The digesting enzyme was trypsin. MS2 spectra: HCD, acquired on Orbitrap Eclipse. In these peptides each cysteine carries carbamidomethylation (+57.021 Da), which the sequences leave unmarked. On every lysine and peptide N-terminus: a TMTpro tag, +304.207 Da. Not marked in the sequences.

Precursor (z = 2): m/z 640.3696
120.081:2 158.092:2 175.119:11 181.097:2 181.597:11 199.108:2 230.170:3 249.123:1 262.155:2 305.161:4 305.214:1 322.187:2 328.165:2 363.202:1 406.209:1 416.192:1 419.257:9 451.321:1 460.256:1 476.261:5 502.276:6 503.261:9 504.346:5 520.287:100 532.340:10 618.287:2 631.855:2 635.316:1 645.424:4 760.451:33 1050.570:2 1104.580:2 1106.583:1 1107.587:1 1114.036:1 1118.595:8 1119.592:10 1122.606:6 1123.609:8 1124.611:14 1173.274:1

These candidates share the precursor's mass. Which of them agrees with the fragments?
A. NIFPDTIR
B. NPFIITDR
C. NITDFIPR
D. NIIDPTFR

Chosen: D (NIIDPTFR).

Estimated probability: 99%
Fragment annotation: 120.081 = imm F, 158.092 = y1-NH3, 175.119 = y1, 181.097 = PT-H2O internal, 199.108 = PT internal, 249.123 = TF internal, 305.161 = y2-NH3, 305.214 = tag ion, 322.187 = y2, 406.209 = y3-NH3, 419.257 = b1, 502.276 = y4-H2O, 503.261 = y4-NH3, 504.346 = a2, 520.287 = y4, 532.340 = b2, 618.287 = y5-NH3, 631.855 = precursor-NH3 2+, 635.316 = y5, 645.424 = b3, 760.451 = b4